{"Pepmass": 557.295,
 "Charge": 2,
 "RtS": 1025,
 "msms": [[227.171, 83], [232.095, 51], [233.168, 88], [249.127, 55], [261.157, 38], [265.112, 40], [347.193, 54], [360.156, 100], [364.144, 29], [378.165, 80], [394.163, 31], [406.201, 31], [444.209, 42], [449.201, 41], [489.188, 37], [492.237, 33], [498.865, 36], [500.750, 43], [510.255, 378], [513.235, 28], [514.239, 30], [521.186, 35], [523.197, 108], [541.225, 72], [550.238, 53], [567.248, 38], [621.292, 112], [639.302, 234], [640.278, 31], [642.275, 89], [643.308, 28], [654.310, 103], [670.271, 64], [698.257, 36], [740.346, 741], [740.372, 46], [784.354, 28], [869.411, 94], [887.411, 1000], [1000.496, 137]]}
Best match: LLFTEYEAK - secure
Modifications: none | Molecular formula: C53H80N10O16 | Calculated monoisotopic mass: 1112.5754 Da | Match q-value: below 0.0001 | Species: Saccharomyces cerevisiae | Stretches of unproven order: E7-K9
Fragment matches:
mz,ion
227.171,b2
261.157,int. LF
347.193,y3
360.156,int. FTE-18
378.165,int. FTE
394.163,int. TEY
444.209,y7^2+
492.237,y4-18
500.750,y8^2+
510.255,y4
541.225,int. FTEY
621.292,y5-18
639.302,y5
740.346,y6
869.411,y7-18
887.411,y7
1000.496,y8

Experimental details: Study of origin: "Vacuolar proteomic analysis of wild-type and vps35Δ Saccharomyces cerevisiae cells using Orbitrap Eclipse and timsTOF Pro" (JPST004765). Source species: Saccharomyces cerevisiae. Experimental condition: strain: BY4741; material: isolated vacuoles; genotype: wild type; time: stationary phase. Proteins were subjected to digestion with trypsin.